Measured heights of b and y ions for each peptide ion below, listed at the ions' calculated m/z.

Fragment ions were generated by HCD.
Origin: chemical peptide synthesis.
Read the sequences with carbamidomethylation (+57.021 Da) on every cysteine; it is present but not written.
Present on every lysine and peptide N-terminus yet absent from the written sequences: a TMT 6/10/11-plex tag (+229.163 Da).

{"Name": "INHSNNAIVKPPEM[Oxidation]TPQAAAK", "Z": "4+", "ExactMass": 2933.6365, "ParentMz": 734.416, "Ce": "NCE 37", "Mz": [297.682,341.198,343.254,376.276,398.219,407.753,447.313,455.241,457.297,458.277,490.759,517.312,518.350,547.301,589.387,594.356,596.835,644.842,681.388,693.368,717.446,775.464,795.431,814.498,823.991,871.997,872.517,909.474,915.546,921.532,937.038,978.074,980.511,1010.556,1013.592,1061.080,1062.582,1093.595,1127.635,1192.664,1288.677,1385.730,1549.922], "y": [16,12,7,33,21,18,43,75,16,3,100,7,51,11,65,20,2,2,12,20,14,78,4,48,3,8,6,7,5,6,10,4,10,5,1,3,2,10,2,10,1,7,4], "assignment": ["b3(2+)","b4(2+)","b1","y1","b5(2+)","y6(2+)","y2","b6(2+)","b2","y7(2+)","b7(2+)","b10(3+)","y3","b8(2+)","y4","b3","b9(2+)","y10(2+)","b4","y11(2+)","y5","b10(2+)","b5","y6","b11(2+)","y12(2+)","b12(2+)","b6","y7","y13(2+)","b13(2+)","y14(2+)","b7","b14(2+)","y15(2+)","b15(2+)","y8","b8","y17(2+)","b9","y10","y11","b10"]}

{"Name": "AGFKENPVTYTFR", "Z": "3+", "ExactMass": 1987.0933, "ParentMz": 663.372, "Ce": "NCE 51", "Mz": [120.081,175.119,301.207,322.187,344.177,358.229,423.235,431.781,496.302,499.259,505.297,553.324,586.298,601.850,687.346,742.409,786.414,862.555,883.467,907.498,991.598,997.510,1105.641,1126.553], "y": [98,100,40,24,2,51,10,33,44,1,34,79,12,9,12,2,5,2,16,2,2,7,3,2], "assignment": ["imm F","y1","b1","y2","y5(2+)","b2","y3","b4(2+)","b5(2+)","y8(2+)","b3","b6(2+)","y4","b7(2+)","y5","y10(2+)","y6","b4","y7","b12(2+)","b5","y8","b6","y9"]}

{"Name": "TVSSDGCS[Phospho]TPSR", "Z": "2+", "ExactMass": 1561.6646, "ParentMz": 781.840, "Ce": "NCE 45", "Mz": [175.119,262.151,331.218,359.204,430.286,460.251,517.318,604.350,719.377,776.399], "y": [86,10,100,50,49,25,33,19,88,53], "assignment": ["y1","y2","b1","y3","b2","y4","b3","b4","b5","b6"]}

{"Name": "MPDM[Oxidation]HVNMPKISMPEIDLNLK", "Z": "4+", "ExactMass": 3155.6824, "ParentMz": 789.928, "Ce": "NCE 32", "Mz": [361.211,376.276,429.196,478.730,489.360,535.752,573.290,601.272,603.403,619.326,716.487,720.326,734.419,738.371,814.408,831.514,928.485,944.598,978.584,994.006,1044.104,1073.640,1101.125,1170.693], "y": [21,100,43,14,43,36,57,7,57,7,29,29,7,7,14,36,7,14,43,14,7,7,21,21], "assignment": ["b1","y1","b5(2+)","b6(2+)","y2","b7(2+)","b3","b8(2+)","y3","b12(3+)","y4","b4","y15(3+)","b15(3+)","b17(3+)","y5","b12(2+)","y6","y13(2+)","b13(2+)","y14(2+)","y7","y15(2+)","y8"]}

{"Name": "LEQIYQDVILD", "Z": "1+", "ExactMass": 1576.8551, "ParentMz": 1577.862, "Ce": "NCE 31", "Mz": [343.254,472.297,600.355,713.440,876.503,1004.561,1119.588,1218.657,1331.741,1444.825], "y": [11,23,60,57,37,26,100,56,40,11], "assignment": ["b1","b2","b3","b4","b5","b6","b7","b8","b9","b10"]}

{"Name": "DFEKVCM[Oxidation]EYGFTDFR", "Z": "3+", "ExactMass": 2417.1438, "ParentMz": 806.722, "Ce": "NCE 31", "Mz": [175.119,322.187,345.197,437.214,489.787,492.266,538.262,539.321,619.336,621.308,692.854,742.352,838.907,867.418,905.415,940.952,978.566,991.476,1034.458,1037.484,1048.989,1077.635,1122.523], "y": [9,100,7,1,5,2,1,7,7,3,2,2,3,4,4,2,1,1,2,1,25,1,2], "assignment": ["y1","y2","b1","y3","b4(2+)","b2","y4","b5(2+)","b6(2+)","b3","b7(2+)","y6","b9(2+)","b10(2+)","y7","b11(2+)","b4","b12(2+)","y8","y14(2+)","b13(2+)","b5","b14(2+)"]}

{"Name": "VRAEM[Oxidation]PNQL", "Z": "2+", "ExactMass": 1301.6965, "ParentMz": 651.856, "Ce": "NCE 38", "Mz": [132.102,260.160,343.213,374.203,416.731,465.257,471.256,485.340,522.279,556.377,586.308,618.292,685.419,832.455,1043.551], "y": [20,39,100,12,63,15,51,20,88,12,71,2,80,29,15], "assignment": ["y1","y2","b4(2+)","y3","b5(2+)","b6(2+)","y4","b2","b7(2+)","b3","b8(2+)","y5","b4","b5","b7"]}

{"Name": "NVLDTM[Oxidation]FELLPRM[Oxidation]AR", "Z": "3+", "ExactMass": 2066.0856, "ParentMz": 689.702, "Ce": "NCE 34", "Mz": [175.119,344.213,436.760,443.282,556.366,646.345,671.393,698.857,772.440,919.476,1195.587], "y": [27,27,36,36,27,9,100,18,27,27,9], "assignment": ["y1","b1","y7(2+)","b2","b3","y5","b4","y11(2+)","b5","b6","b8"]}

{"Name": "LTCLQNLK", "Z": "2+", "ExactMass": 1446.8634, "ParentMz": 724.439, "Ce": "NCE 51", "Mz": [343.254,376.276,444.302,489.360,603.403,604.333,717.417,731.461,845.475], "y": [100,45,52,14,6,55,10,4,8], "assignment": ["b1","y1","b2","y2","y3","b3","b4","y4","b5"]}

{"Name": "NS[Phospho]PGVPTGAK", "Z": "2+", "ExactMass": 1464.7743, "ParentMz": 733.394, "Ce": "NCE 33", "Mz": [344.213,351.721,376.276,447.313,504.334,511.211,605.382,665.286,702.435,764.354,801.503,858.525,955.577,1090.513], "y": [16,1,13,4,10,39,3,6,100,32,6,3,69,1], "assignment": ["b1","y5(2+)","y1","y2","y3","b2","y4","b4","y5","b5","y6","y7","y8","b9"]}

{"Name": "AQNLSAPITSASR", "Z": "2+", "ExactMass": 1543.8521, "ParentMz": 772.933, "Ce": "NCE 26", "Mz": [175.119,301.207,429.266,543.309,656.393,731.405,743.425,802.442,814.462,889.474,1002.558,1024.599,1116.601,1125.646,1244.659,1283.716,1370.748], "y": [36,55,36,36,45,64,36,27,100,64,27,27,36,18,45,9,18], "assignment": ["y1","b1","b2","b3","b4","y7","b5","y8","b6","y9","y10","b8","y11","b9","y12","b11","b12"]}

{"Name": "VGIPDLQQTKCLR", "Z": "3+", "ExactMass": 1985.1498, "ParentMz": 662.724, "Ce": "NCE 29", "Mz": [175.119,288.203,329.239,386.260,403.249,448.234,453.773,499.344,517.803,581.832,638.374,695.887,711.424,744.414,769.969,800.956,805.492,824.508,829.466,849.984,906.539,952.567,1034.598,1080.625,1162.656,1275.740,1390.767,1487.820,1600.904,1657.926], "y": [15,3,21,23,2,3,3,45,3,5,100,2,67,51,4,4,3,8,25,6,14,6,7,1,5,4,2,18,2,2], "assignment": ["y1","y2","b1","b2","y4(2+)","y3","y5(2+)","b3","y6(2+)","y7(2+)","y8(2+)","y9(2+)","b5","y10(2+)","b10(2+)","y11(2+)","y4","b6","y12(2+)","b11(2+)","y5","b7","y6","b8","y7","y8","y9","y10","y11","y12"]}

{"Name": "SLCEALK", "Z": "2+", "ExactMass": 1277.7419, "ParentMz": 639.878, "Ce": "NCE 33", "Mz": [317.202,376.276,430.286,489.360,560.397,590.317,689.440,719.360,790.397,849.470,903.481,962.554], "y": [72,100,48,34,71,31,30,58,62,58,52,38], "assignment": ["b1","y1","b2","y2","y3","b3","y4","b4","b5","y5","b6","y6"]}

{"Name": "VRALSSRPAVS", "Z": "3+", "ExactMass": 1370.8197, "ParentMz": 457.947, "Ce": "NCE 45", "Mz": [106.050,205.118,243.174,278.692,329.239,335.234,373.208,378.750,422.266,444.251,485.340,529.309,548.843,584.362,616.341,703.373,756.493,816.457,843.525,887.495], "y": [56,26,100,11,81,22,26,48,52,15,7,15,7,11,37,52,7,15,22,26], "assignment": ["y1","y2","b2(2+)","b3(2+)","b1","b4(2+)","y4","b5(2+)","b6(2+)","y9(2+)","b2","y5","b8(2+)","b9(2+)","y6","y7","b5","y8","b6","y9"]}